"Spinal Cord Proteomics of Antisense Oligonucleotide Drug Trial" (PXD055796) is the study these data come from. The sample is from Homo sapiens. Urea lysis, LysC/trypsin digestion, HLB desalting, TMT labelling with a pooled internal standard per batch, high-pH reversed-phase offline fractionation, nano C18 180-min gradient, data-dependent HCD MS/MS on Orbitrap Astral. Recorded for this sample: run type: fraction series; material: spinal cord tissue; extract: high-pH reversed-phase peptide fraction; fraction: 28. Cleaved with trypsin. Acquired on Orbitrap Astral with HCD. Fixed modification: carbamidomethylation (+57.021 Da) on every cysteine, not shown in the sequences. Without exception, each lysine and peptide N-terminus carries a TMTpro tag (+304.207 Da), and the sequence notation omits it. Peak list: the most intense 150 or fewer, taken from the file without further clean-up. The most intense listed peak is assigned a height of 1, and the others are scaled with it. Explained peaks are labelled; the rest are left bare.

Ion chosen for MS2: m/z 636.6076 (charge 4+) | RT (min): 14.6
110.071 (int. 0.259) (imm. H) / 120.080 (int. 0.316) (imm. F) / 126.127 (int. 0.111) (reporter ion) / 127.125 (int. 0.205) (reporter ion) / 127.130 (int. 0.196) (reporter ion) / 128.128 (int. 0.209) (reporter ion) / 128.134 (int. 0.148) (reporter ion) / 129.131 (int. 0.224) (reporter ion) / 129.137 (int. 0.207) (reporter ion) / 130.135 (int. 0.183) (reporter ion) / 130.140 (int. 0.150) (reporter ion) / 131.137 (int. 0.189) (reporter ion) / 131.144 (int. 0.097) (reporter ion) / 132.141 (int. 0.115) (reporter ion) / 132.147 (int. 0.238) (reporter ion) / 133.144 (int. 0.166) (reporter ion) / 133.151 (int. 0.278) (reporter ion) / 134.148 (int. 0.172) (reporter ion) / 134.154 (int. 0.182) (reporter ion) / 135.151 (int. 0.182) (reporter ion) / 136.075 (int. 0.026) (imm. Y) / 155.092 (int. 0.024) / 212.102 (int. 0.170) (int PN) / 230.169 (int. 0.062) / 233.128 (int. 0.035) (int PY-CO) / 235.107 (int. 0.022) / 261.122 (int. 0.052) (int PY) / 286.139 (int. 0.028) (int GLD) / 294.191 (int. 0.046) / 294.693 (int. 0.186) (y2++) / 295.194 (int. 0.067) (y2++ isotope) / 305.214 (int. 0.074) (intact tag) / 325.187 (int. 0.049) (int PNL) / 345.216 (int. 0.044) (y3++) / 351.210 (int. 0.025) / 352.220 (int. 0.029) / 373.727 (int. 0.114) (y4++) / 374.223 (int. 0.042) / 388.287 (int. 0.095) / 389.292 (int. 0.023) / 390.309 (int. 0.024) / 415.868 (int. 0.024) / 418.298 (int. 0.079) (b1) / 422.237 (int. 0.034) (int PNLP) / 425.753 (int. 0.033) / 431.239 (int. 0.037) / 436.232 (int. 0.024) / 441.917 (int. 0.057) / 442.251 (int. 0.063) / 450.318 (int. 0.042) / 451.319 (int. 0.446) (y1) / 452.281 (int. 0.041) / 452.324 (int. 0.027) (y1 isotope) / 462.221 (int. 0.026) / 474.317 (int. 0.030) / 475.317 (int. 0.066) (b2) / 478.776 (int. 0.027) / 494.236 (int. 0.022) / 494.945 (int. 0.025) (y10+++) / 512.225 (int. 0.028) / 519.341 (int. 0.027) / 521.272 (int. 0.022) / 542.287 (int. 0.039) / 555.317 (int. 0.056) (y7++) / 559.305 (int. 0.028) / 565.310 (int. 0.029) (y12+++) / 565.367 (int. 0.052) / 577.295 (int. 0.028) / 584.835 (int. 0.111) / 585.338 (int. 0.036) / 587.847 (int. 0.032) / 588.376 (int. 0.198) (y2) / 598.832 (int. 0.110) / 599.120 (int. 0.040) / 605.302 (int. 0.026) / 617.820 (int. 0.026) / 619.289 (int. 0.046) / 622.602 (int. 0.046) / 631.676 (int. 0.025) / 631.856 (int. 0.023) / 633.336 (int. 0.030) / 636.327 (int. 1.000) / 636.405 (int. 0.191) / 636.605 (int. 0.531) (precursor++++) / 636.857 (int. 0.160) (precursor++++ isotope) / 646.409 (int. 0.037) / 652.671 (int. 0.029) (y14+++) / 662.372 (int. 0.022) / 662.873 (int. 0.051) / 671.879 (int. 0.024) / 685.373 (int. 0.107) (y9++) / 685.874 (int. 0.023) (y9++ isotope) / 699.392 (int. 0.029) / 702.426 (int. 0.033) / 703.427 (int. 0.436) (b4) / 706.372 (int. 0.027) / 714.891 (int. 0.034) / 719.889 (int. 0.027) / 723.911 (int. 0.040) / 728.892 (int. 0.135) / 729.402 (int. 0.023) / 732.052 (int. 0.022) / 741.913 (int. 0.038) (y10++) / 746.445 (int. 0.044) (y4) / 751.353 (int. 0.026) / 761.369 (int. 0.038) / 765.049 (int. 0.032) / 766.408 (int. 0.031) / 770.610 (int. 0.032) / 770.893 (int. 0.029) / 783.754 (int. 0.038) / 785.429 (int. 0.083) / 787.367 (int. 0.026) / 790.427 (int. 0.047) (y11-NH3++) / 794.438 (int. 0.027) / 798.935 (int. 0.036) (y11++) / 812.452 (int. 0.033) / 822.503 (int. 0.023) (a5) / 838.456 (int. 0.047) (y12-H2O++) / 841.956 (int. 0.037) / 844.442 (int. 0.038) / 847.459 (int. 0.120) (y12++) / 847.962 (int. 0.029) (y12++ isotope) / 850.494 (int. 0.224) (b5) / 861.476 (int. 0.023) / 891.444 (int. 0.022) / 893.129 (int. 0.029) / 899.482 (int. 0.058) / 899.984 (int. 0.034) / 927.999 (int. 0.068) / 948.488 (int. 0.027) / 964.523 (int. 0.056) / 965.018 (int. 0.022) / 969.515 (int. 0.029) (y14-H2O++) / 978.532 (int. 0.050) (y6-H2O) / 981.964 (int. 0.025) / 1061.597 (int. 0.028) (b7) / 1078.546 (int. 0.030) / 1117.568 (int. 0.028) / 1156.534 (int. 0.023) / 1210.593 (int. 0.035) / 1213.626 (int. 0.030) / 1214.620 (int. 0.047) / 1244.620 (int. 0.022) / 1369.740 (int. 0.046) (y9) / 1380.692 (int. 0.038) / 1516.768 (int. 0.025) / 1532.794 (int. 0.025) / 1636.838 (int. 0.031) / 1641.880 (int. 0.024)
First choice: LGLDFPNLPYLIDGTHK with a sodium ion in place of a proton (+21.982 Da); the site is not settled
Estimated probability: 90%
Taxon: Homo sapiens | Observed mass: 2542.401 Da